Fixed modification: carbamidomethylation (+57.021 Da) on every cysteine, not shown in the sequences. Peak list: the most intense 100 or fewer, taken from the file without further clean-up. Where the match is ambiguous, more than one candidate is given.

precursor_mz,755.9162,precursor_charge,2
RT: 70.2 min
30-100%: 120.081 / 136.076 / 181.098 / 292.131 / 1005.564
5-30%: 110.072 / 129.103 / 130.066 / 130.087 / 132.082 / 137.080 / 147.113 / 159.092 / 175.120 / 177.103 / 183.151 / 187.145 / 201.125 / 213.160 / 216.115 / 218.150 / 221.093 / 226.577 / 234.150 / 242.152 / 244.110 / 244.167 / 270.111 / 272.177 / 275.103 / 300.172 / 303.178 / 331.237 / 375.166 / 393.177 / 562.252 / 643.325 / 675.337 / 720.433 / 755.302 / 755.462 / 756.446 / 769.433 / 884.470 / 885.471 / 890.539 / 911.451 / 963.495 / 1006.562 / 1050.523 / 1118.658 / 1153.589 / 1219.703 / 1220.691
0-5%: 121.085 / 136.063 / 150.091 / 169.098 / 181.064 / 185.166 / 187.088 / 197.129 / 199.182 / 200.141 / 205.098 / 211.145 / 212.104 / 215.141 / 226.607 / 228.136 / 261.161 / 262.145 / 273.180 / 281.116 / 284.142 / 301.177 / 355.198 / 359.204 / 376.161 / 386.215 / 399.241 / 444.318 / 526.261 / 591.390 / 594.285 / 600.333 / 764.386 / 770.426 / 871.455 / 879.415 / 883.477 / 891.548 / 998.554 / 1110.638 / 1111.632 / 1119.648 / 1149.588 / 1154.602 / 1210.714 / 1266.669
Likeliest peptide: YQTLN[Deamidated]GIEFLLAK (99%)
Modifications: deamidation on N5
Monoisotopic mass: 1509.8079 Da
Error: +6.6 ppm
Intensity explained: 45%
Observed mass: 1509.818 Da
Order not fixed by the main ion series: Y1-Q2, G6-I7
Fragment ions:
120.081 immonium F
121.085 immonium F+i
129.103 y(1)-H2O
130.087 y(1)-NH3
136.076 immonium Y
137.080 immonium Y+i
147.113 y(1)
187.145 int. TL-CO
197.129 int. TL-H2O
200.141 y(2)-H2O
201.125 y(2)-NH3
215.141 int. TL
218.150 y(2)
261.161 int. FL
275.103 b(2)-NH3
292.131 b(2)
331.237 y(3)
375.166 b(3)-H2O
393.177 b(3)
444.318 y(4)
591.390 y(5)
720.433 y(6)
890.539 y(8)
891.548 y(8)+i
1005.564 y(9)
1006.562 y(9)+i
1118.658 y(10)
1219.703 y(11)

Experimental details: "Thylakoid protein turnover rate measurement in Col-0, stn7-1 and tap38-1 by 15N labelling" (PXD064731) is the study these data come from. Sample organism: Arabidopsis thaliana. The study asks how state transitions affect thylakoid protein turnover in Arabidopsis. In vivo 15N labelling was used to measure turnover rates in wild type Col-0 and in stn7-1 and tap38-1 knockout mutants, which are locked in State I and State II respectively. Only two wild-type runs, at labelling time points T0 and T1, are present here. Sample details: strain: Col-0; genotype: wild type; treatment: 15N metabolic labelling. Cleaved with trypsin. Fragmentation by HCD; spectra measured on Orbitrap Exploris 240.